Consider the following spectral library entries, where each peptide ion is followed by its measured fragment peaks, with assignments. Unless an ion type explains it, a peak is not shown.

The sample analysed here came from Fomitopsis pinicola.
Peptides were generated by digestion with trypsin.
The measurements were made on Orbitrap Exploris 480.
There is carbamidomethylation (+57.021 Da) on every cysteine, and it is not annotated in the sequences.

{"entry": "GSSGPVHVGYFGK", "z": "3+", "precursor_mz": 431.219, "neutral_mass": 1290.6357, "peaks": [[120.081,37,"F immonium"],[127.050,15,"b2-H2O"],[129.102,100,"y1-H2O"],[130.086,39,"y1-NH3"],[136.076,19,"Y immonium"],[145.061,39,"b2"],[147.113,57,"y1"],[204.135,49,"y2"],[351.207,14,"y3"],[404.211,18,"y7^2+"],[530.780,20,"y10^2+"],[571.288,28,"y5"],[574.292,17,"y11^2+"],[670.359,20,"y6"],[807.420,28,"y7"]]}
Est. probability: 99%